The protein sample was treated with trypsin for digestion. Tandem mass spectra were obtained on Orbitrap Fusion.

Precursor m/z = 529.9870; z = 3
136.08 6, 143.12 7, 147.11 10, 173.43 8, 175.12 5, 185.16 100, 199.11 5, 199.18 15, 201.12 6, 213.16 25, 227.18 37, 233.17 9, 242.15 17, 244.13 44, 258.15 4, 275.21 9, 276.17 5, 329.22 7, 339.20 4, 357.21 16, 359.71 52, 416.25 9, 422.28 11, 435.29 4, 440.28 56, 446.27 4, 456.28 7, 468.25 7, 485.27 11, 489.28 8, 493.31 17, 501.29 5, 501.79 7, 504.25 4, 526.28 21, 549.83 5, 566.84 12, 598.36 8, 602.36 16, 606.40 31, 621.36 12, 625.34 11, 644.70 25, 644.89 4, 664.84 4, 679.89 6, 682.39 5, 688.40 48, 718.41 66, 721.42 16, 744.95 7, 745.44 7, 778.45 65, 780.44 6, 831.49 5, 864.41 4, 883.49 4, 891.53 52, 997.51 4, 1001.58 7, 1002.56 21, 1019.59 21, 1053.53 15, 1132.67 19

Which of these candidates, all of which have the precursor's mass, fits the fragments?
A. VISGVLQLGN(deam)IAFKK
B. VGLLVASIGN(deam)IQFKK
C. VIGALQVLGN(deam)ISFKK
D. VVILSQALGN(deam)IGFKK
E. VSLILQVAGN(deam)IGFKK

Option A, VISGVLQLGN(deam)IAFKK.

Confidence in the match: almost certain, 99%
Ions assigned: y1 (147.11); y2 (275.21); y3 (422.28); y4 (493.31); y5 (606.40); y6 (721.42); y7 (778.45); y8 (891.53); y8++ (446.27); y9 (1019.59); y10 (1132.67); y10++ (566.84); y12++ (644.89); y13++ (688.40); y14++ (744.95); b2 (213.16); b4 (357.21); b5 (456.28); y9-NH3 (1002.56); y9-NH3++ (501.79); y13-NH3++ (679.89); b4-H2O (339.20); a2 (185.16); a4 (329.22); internal IS (201.12); internal LQ (242.15); internal SGV (244.13); internal ISG (258.15); internal FK (276.17); y14++ M+1 (745.44)